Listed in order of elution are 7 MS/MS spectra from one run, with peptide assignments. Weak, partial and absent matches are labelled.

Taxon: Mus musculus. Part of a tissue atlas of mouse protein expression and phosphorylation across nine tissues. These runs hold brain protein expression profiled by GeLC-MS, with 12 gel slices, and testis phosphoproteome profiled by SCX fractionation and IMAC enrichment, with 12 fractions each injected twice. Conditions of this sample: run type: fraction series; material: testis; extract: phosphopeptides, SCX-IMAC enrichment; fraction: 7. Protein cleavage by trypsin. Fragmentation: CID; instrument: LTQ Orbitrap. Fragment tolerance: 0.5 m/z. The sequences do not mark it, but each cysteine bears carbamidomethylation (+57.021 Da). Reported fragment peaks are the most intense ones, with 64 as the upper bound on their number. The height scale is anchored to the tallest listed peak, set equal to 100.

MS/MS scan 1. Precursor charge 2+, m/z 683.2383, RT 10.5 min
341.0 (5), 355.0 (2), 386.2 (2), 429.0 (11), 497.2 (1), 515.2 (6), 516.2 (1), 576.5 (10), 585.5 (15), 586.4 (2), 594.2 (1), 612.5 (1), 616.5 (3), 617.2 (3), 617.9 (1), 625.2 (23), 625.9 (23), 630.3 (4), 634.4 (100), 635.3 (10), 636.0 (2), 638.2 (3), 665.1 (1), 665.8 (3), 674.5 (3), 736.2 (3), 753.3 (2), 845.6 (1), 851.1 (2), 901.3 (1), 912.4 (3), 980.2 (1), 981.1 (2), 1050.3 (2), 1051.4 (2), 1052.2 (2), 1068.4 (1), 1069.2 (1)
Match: KAS(+79.97)SS(+79.97)DDEGGPR (0.50) or KASS(+79.97)S(+79.97)DDEGGPR (0.25) or KAS(+79.97)S(+79.97)SDDEGGPR (0.25)
Fragment ions for the first candidate:
- y4, 386.2
- y5 +E, 515.2
- y6 +D, 630.3
- y8 +S(+79.97)D, 912.4
- b6, 736.2
- b7 +D, 851.1
- y9-H3PO4, 901.3
- y10-H3PO4, 1068.4
- b6-H3PO4, 638.2
- b7-H3PO4, 753.3
- prec-H3PO4++, 634.4
- prec-H2O++, 674.5
- y5 M+1, 516.2

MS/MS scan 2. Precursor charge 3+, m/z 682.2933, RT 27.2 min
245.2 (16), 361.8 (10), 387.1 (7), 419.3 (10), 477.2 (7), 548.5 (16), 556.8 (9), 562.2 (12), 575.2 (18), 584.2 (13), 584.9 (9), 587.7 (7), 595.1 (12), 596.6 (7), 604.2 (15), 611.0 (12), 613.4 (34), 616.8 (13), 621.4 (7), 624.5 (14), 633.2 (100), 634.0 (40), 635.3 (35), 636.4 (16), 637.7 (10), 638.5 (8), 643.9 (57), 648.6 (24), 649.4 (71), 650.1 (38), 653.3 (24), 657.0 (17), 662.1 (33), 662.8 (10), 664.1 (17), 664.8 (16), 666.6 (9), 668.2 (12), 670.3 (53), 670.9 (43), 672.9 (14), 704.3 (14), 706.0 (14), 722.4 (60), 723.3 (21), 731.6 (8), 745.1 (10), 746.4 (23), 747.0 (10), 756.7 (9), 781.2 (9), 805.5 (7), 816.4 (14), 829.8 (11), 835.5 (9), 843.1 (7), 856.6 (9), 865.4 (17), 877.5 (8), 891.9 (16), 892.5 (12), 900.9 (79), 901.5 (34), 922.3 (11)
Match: DEAAS(+79.97)PGAKDTSLSSEGNTK (0.99)
Molecular formula: C78H130N23O39P | Mass error: -2.6 ppm | Order not shown by the fragments: D1-E2, P6-T11, S15-E16, G17-K20
Fragment ions:
- y4, 419.3
- y6 +SE, 635.3
- y7 +S, 722.4
- y8 +L, 835.5
- y15++, 746.4
- y16++ +S(+79.97), 829.8
- y17++ +A, 865.4
- b2 +DE, 245.2
- b4 +AA, 387.1
- b11++, 562.2
- b14++ +SLS, 706.0
- y7-H2O, 704.3
- b12-H3PO4++, 556.8
- b13-H3PO4++, 613.4
- b14-H3PO4++, 657.0
- y18++ or b19-H3PO4++, 900.9
- prec-H3PO4+++, 649.4
- y6 M+1, 636.4
- y7 M+1, 723.3

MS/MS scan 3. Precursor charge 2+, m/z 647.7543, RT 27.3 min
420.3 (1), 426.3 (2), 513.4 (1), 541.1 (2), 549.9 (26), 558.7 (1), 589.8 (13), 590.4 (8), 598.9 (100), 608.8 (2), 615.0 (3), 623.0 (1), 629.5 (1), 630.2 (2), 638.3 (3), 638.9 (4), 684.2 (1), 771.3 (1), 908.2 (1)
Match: RS(+79.97)ISSPS(+79.97)MNR (0.35) or RSIS(+79.97)SPS(+79.97)MNR (0.35) or RSISS(+79.97)PS(+79.97)MNR (0.10) or RSIS(+79.97)S(+79.97)PSMNR (0.05)
Fragment ions for the first candidate:
- b4-H3PO4, 426.3
- b5-H3PO4, 513.4
- prec-H3PO4++, 598.9
- prec-H2O++, 638.9

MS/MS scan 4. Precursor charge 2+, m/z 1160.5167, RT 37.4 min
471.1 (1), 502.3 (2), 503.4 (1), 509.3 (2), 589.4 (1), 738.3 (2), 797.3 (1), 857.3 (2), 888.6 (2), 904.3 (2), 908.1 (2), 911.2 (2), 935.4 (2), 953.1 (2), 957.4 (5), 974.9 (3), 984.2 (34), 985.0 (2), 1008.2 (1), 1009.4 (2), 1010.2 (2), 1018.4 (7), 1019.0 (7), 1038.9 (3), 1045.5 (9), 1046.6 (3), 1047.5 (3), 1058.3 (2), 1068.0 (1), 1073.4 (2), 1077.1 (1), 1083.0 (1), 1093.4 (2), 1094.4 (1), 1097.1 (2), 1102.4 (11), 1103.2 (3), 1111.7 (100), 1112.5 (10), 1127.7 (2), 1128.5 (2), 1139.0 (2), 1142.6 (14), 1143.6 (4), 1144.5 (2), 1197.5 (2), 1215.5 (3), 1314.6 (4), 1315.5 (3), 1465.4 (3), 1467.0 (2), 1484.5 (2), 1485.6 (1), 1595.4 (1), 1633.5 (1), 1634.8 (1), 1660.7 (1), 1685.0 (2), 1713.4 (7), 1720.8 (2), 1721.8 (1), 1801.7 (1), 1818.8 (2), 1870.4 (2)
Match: SVS(+79.97)PGVTQAVVEEHCASPEEK (0.95) or S(+79.97)VSPGVTQAVVEEHCASPEEK (0.05)
Molecular formula: C93H151N26O39PS | Mass error: +4.2 ppm | Order not shown by the fragments: S1-S3, P4-Q8, A9-V10, H14-S17, P18-K21
Fragment ions for the first candidate:
- y4, 502.3
- y8, 957.4
- y10 +EE, 1215.5
- y11 +V, 1314.6
- y13 +AV, 1484.5
- y18++, 984.2
- y18-H2O++, 974.9
- y19-H3PO4++, 1018.4
- b6-H3PO4, 509.3
- b8-H3PO4, 738.3
- b17-H3PO4, 1720.8
- prec-H3PO4++, 1111.7
- y11 M+1, 1315.5
- y13 M+1, 1485.6
- b17-H3PO4 M+1, 1721.8

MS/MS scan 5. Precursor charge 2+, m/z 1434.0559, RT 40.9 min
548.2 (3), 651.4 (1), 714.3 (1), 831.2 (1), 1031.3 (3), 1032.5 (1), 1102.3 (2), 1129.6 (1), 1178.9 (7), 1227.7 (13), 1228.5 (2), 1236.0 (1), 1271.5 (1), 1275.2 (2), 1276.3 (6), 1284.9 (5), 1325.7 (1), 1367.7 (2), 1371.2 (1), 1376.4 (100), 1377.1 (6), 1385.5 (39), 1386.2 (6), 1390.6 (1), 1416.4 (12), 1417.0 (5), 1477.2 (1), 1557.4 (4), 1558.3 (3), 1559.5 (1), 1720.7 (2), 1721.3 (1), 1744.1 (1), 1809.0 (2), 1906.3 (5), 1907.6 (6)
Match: EGINPGYDDYADS(+79.97)DEDQHDAYLER (0.70) or EGINPGYDDY(+79.97)ADSDEDQHDAYLER (0.15)
Fragment ions for the first candidate:
- y8, 1031.3
- y12, 1557.4
- y15 +YAD, 1906.3
- y20++, 1227.7
- y21++ +N, 1284.9
- prec-H3PO4++, 1385.5
- y8 M+1, 1032.5
- y12 M+1, 1558.3

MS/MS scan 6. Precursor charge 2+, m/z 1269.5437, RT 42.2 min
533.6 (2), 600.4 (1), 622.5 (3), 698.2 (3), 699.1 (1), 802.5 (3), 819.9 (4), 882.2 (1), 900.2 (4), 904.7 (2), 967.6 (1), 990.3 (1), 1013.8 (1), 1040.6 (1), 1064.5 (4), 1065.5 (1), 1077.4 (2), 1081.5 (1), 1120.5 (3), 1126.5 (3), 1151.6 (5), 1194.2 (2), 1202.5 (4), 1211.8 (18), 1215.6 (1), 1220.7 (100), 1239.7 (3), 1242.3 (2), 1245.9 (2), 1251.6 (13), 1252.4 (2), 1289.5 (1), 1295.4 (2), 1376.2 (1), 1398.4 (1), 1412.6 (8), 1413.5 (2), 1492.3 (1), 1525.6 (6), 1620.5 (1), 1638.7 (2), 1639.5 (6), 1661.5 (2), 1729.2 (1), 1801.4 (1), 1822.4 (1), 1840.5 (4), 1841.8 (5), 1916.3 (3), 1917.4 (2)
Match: SLS(+79.97)KSDSDLLTCSPTEDATMGSR (0.50) or SLSKS(+79.97)DSDLLTCSPTEDATMGSR (0.30) or S(+79.97)LSKSDSDLLTCSPTEDATMGSR (0.10)
Fragment ions for the first candidate:
- y10, 1064.5
- y11 +S, 1151.6
- y13 +TC, 1412.6
- y14 +L, 1525.6
- y15 +L, 1638.7
- y15++, 819.9
- b6, 698.2
- b8 +SD, 900.2
- b10 +LL, 1126.5
- y21-H3PO4++, 1120.5
- b8-H3PO4, 802.5
- b12-H3PO4, 1289.5
- prec-H3PO4++, 1220.7
- b6 M+1, 699.1
- y10 M+1, 1065.5
- y13 M+1, 1413.5

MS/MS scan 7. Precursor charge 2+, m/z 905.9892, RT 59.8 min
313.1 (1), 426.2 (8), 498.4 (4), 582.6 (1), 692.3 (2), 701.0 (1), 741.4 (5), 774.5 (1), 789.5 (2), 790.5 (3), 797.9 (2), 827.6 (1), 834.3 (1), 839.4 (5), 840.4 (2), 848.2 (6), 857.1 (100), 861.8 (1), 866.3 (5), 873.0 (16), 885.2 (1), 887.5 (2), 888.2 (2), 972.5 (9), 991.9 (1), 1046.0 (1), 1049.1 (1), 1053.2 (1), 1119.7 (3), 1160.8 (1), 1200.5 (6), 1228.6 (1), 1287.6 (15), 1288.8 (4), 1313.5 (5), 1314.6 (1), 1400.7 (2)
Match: SRS(+79.97)LPAFPTYLPLIR (0.55) or S(+79.97)RSLPAFPTYLPLIR (0.45)
Fragment ions for the first candidate:
- y4, 498.4
- y6 +YL, 774.5
- y8 +PT, 972.5
- y9 +F, 1119.7
- y11 +PA, 1287.6
- y12 +L, 1400.7
- b7, 839.4
- b10 +PTY, 1200.5
- b11 +L, 1313.5
- b3-H3PO4, 313.1
- b4-H3PO4, 426.2
- b7-H3PO4, 741.4
- prec-H3PO4++, 857.1
- b7 M+1, 840.4
- b11 M+1, 1314.6